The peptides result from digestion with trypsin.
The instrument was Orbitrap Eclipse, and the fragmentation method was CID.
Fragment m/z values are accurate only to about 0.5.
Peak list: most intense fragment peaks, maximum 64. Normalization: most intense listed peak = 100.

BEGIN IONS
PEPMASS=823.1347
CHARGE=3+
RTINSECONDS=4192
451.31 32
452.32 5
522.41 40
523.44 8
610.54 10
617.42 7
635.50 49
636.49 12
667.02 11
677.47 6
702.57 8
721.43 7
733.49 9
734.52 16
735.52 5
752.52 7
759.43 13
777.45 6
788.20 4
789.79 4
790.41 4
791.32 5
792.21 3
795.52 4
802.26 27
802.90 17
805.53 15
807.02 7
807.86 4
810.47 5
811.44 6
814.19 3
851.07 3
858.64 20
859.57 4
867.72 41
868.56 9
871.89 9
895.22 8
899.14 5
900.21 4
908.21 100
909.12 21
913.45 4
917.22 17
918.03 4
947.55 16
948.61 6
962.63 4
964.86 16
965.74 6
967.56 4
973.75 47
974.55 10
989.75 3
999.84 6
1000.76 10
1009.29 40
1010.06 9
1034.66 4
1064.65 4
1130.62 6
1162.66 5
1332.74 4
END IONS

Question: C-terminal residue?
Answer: K, lysine.

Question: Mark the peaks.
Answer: 908.21 b(15)-H2O^2, 635.50 y(3), 973.75 b(16)^2, 867.72 b(14)^2, 1009.29 b(17)^2, 522.41 y(2), 451.31 y(1), 858.64 b(14)-H2O^2, 917.22 b(15)^2 or y(15)-H2O^2, 947.55 b(6), 734.52 y(4), 759.43 b(4)-H2O, 636.49 y(3)+i, 667.02 b(10)^2, 610.54 b(9)^2, 523.44 y(2)+i, 702.57 b(11)^2, 948.61 b(6)+i, 777.45 b(4), 452.32 y(1)+i, 735.52 y(4)+i, 1162.66 b(8), 1332.74 b(10), 1064.65 y(7), 1034.66 b(7)

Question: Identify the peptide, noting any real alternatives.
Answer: (+304.21)-QIAC(+57.02)GISQGLADNTVIAK(+304.21) (confidence 99%)